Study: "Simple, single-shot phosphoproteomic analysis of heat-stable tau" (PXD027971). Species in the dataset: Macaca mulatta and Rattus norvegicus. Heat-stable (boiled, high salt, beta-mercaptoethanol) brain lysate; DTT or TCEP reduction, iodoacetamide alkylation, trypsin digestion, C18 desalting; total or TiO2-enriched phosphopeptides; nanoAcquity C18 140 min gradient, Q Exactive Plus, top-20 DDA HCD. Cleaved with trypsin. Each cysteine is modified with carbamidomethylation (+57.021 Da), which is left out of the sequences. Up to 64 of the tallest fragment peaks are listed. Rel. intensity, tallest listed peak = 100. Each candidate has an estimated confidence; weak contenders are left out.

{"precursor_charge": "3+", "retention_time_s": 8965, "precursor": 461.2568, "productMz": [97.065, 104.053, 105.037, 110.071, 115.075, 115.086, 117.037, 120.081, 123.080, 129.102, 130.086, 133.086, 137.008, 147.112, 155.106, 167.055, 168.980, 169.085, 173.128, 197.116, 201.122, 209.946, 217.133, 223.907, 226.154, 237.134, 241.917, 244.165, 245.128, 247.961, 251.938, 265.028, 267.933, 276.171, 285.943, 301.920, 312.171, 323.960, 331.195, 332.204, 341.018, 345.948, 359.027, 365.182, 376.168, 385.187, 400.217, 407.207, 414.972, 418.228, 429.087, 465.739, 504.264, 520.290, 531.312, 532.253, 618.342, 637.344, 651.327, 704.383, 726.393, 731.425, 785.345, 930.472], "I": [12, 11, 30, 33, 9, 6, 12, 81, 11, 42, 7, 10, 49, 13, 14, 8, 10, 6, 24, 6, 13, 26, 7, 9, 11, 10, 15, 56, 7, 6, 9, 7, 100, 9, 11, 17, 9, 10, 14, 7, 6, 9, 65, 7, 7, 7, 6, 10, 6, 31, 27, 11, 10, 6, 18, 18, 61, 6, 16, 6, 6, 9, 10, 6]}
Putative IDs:
1. FKMPFLSISSPK: 99%
Formula: C66H104N14O16S
Calculated mass: 1380.7475 Da
Error: +0.7 ppm
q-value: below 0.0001
Observed mass: 1380.749 Da
Residues whose order the peaks leave open: F1-K2
What each peak is: 104.053: M immonium, 120.081: F immonium, 129.102: y1-H2O+, 130.086: y1-NH3+, 147.112: y1+, 226.154: y2-H2O+, 244.165: y2+, 276.171: b2+, 331.195: y3+, 376.168: internal MPF, 400.217: y4-H2O+, 407.207: b3+, 418.228: y4+, 504.264: b4+, 531.312: y5+, 618.342: y6+, 651.327: b5+, 731.425: y7+